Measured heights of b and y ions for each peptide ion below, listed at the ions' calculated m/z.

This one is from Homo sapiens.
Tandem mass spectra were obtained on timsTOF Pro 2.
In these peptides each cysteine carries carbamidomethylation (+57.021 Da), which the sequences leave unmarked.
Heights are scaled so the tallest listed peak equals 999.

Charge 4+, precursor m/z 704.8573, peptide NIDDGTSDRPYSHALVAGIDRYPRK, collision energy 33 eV
```
228.1343 ... 900 (b2)
343.1612 ... 399 (b3)
360.2192 ... 605 (y5++)
400.2667 ... 203 (y3)
417.7327 ... 329 (y6++)
458.1881 ... 402 (b4)
474.2747 ... 162 (y7++)
487.7123 ... 370 (b9++)
502.7854 ... 295 (y8++)
515.2096 ... 190 (b5)
538.3040 ... 350 (y9++)
563.3300 ... 133 (y4)
587.8382 ... 250 (y10++)
616.2573 ... 128 (b6)
644.3802 ... 871 (y11++)
661.2864 ... 183 (b12++)
679.8988 ... 999 (y12++)
703.2893 ... 70 (b7)
719.4311 ... 172 (y5)
729.8159 ... 391 (b13++)
748.4282 ... 637 (y13++)
765.3344 ... 357 (b14++)
791.9443 ... 438 (y14++)
818.3163 ... 295 (b8)
821.8764 ... 237 (b15++)
834.4581 ... 31 (y6)
871.4106 ... 167 (b16++)
873.4759 ... 180 (y15++)
906.9292 ... 138 (b17++)
922.0023 ... 216 (y16++)
947.5421 ... 198 (y7)
974.4174 ... 107 (b9)
1000.0529 ... 245 (y17++)
1049.4955 ... 138 (b20++)
1075.6007 ... 34 (y9)
1234.5334 ... 156 (b11)
1287.7532 ... 112 (y11)
1321.5656 ... 172 (b12)
```

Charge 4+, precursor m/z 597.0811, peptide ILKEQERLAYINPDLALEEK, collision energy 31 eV
```
405.1980 ... 457 (y3)
457.7451 ... 999 (y8++)
518.2820 ... 260 (y4)
541.3218 ... 286 (b9++)
571.3086 ... 234 (y10++)
589.3192 ... 479 (y5)
622.8535 ... 487 (b10++)
679.3956 ... 427 (b11++)
688.3588 ... 178 (y12++)
702.4033 ... 457 (y6)
736.4170 ... 360 (b12++)
744.9009 ... 487 (y13++)
817.4302 ... 501 (y7)
842.4568 ... 357 (b14++)
898.9989 ... 230 (b15++)
914.4829 ... 401 (y8)
1010.5993 ... 212 (b8)
1028.5259 ... 200 (y9)
1081.6365 ... 230 (b9)
1244.6997 ... 312 (b10)
```

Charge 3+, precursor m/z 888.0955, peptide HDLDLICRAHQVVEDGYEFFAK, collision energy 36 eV
```
253.0931 ... 999 (b2)
365.2183 ... 626 (y3)
366.1772 ... 480 (b3)
481.2041 ... 599 (b4)
512.2867 ... 513 (y4)
594.2882 ... 466 (b5)
602.7797 ... 180 (y10++)
616.3036 ... 320 (b10++)
641.3293 ... 486 (y5)
652.3139 ... 393 (y11++)
680.3329 ... 553 (b11++)
707.3723 ... 706 (b6)
729.8672 ... 779 (b12++)
779.4014 ... 853 (b13++)
784.8726 ... 366 (y13++)
804.3926 ... 300 (y6)
843.9227 ... 306 (b14++)
861.4141 ... 819 (y7)
867.4029 ... 260 (b7)
901.4362 ... 952 (b15++)
976.4411 ... 553 (y8)
978.4571 ... 779 (y16++)
1075.9999 ... 853 (b18++)
1091.5411 ... 413 (y18++)
1105.4836 ... 333 (y9)
1149.0546 ... 473 (y19++)
1149.5341 ... 506 (b19++)
1204.5521 ... 300 (y10)
1205.5967 ... 593 (y20++)
1223.0682 ... 726 (b20++)
1231.6001 ... 300 (b10)
1258.5868 ... 460 (b21++)
1263.1101 ... 819 (y21++)
1303.6205 ... 173 (y11)
1431.6791 ... 293 (y12)
```

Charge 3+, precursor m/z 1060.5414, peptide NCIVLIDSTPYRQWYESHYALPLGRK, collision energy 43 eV
```
275.0808 ... 618 (b2)
570.3722 ... 427 (y5)
754.4934 ... 554 (y7)
828.4284 ... 182 (b7)
917.5567 ... 999 (y8)
1082.5580 ... 82 (y17++)
1176.5978 ... 754 (y19++)
1290.6533 ... 908 (y21++)
1347.1953 ... 309 (y22++)
```

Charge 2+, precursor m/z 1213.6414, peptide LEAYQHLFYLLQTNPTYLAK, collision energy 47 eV
```
331.2340 ... 999 (y3)
595.3450 ... 433 (y5)
605.2930 ... 580 (b5)
692.3978 ... 353 (y6)
742.3519 ... 169 (b6)
806.4407 ... 771 (y7)
855.4359 ... 198 (b7)
907.4883 ... 676 (y8)
1002.5043 ... 485 (b8)
1148.6310 ... 691 (y10)
1278.6517 ... 235 (b10)
1391.7358 ... 411 (b11)
```

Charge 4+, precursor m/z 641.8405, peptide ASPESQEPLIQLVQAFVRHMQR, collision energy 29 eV
```
586.8089 ... 999 (y9++)
600.2624 ... 582 (b6)
636.3431 ... 876 (y10++)
692.8851 ... 535 (y11++)
756.9144 ... 423 (y12++)
813.4565 ... 793 (y13++)
918.5249 ... 676 (y15++)
939.4418 ... 306 (b9)
1180.5845 ... 53 (b11)
```

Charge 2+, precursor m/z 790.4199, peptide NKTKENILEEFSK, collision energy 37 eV
```
381.2133 ... 810 (y3)
472.2878 ... 77 (b4)
752.3825 ... 861 (y6)
865.4666 ... 827 (y7)
979.5095 ... 999 (y8)
1108.5521 ... 517 (y9)
1236.6471 ... 715 (y10)
1337.6947 ... 766 (y11)
1346.6951 ... 293 (b11)
```

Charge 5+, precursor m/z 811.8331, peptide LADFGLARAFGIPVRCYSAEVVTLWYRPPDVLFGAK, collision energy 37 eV
```
300.1554 ... 31 (b3)
422.2398 ... 273 (y4)
458.2560 ... 283 (b9++)
535.3239 ... 145 (y5)
631.8482 ... 871 (y11++)
688.3665 ... 80 (b7)
724.8879 ... 380 (y12++)
781.4299 ... 349 (y13++)
831.9537 ... 425 (y14++)
881.4880 ... 346 (y15++)
931.0222 ... 999 (y16++)
943.5247 ... 297 (y9)
1031.0620 ... 173 (y18++)
1033.5356 ... 287 (b19++)
1098.0570 ... 280 (b20++)
1119.5946 ... 366 (b11)
1147.5912 ... 550 (b21++)
1197.1254 ... 200 (b22++)
1232.6786 ... 263 (b12)
1247.6492 ... 211 (b23++)
1262.6892 ... 353 (y11)
```

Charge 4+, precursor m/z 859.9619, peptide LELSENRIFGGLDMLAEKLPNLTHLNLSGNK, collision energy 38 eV
```
243.1339 ... 195 (b2)
261.1557 ... 439 (y2)
318.1772 ... 573 (y3)
356.2180 ... 291 (b3)
405.2092 ... 473 (y4)
441.7432 ... 508 (y8++)
478.2640 ... 704 (b8++)
492.2671 ... 300 (y9++)
551.7982 ... 625 (b9++)
572.2926 ... 148 (b5)
580.3090 ... 500 (b10++)
608.8196 ... 639 (b11++)
632.3362 ... 287 (y6)
654.3569 ... 613 (y12++)
665.3617 ... 934 (b12++)
710.8990 ... 517 (y13++)
722.8752 ... 469 (b13++)
745.4203 ... 430 (y7)
774.9465 ... 656 (y14++)
788.3954 ... 230 (b14++)
839.4678 ... 773 (y15++)
842.4366 ... 182 (b7)
844.9374 ... 460 (b15++)
874.9863 ... 999 (y16++)
880.4560 ... 543 (b16++)
882.4792 ... 239 (y8)
931.5283 ... 604 (y17++)
944.9773 ... 487 (b17++)
955.5207 ... 426 (b8)
983.5269 ... 317 (y9)
997.0486 ... 699 (y18++)
1009.0248 ... 317 (b18++)
1054.5620 ... 482 (y19++)
1065.5668 ... 573 (b19++)
1102.5891 ... 339 (b9)
1111.1041 ... 478 (y20++)
1159.6106 ... 330 (b10)
1168.1256 ... 365 (y22++)
1171.1146 ... 652 (b21++)
1210.6538 ... 156 (y11)
1216.6321 ... 395 (b11)
1241.6598 ... 417 (y23++)
1278.1805 ... 360 (b23++)
1307.7067 ... 156 (y12)
1329.7162 ... 313 (b12)
1420.7906 ... 213 (y13)
1444.7430 ... 91 (b13)
1688.8677 ... 213 (b15)
```

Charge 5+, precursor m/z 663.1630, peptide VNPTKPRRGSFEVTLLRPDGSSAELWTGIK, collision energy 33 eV
```
317.2183 ... 422 (y3)
418.2660 ... 484 (y4)
547.3149 ... 510 (b10++)
574.8010 ... 124 (y11++)
604.3453 ... 999 (y5)
637.3668 ... 366 (b6)
685.3704 ... 515 (b12++)
717.4294 ... 551 (y6)
815.4334 ... 458 (y15++)
846.4720 ... 355 (y7)
871.9754 ... 633 (y16++)
917.5091 ... 263 (y8)
922.4993 ... 227 (y17++)
1004.5411 ... 417 (y9)
1006.5905 ... 438 (b9)
1091.5731 ... 546 (y10)
1148.5946 ... 268 (y11)
```

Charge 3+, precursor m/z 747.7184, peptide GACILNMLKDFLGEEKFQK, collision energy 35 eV
```
289.0965 ... 263 (b3)
402.1806 ... 382 (b4)
433.2243 ... 605 (y7++)
489.7664 ... 999 (y8++)
515.2646 ... 537 (b5)
550.3348 ... 137 (y4)
558.7806 ... 605 (b10++)
563.3006 ... 856 (y9++)
620.8140 ... 628 (y10++)
629.3076 ... 457 (b6)
684.8615 ... 617 (y11++)
806.9238 ... 491 (y13++)
863.9453 ... 537 (y14++)
865.4414 ... 782 (y7)
920.4873 ... 434 (y15++)
977.0294 ... 571 (y16++)
978.5255 ... 440 (y8)
983.9919 ... 577 (b17++)
1057.0447 ... 240 (y17++)
1116.5540 ... 194 (b10)
1263.6224 ... 274 (b11)
1368.7158 ... 291 (y11)
```